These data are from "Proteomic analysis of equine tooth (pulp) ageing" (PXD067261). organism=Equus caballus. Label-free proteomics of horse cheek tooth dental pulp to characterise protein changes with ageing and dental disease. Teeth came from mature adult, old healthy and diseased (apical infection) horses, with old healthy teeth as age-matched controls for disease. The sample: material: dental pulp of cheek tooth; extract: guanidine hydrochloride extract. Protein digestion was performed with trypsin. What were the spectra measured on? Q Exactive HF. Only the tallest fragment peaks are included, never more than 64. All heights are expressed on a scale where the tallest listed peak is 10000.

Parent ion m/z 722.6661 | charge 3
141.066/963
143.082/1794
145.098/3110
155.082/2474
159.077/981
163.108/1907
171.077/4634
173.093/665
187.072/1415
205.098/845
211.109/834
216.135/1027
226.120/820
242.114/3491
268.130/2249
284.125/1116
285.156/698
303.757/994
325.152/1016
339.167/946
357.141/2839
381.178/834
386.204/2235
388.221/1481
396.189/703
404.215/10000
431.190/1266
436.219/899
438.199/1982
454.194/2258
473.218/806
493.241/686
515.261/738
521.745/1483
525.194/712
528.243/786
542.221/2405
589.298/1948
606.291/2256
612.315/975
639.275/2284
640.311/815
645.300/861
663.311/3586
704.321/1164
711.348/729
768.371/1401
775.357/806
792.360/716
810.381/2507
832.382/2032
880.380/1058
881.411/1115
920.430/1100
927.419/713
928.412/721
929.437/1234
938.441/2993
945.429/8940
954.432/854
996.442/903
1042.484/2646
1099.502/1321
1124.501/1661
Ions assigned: no assignments
Possible sequences: unidentified
Precursor neutral mass: 2164.976 Da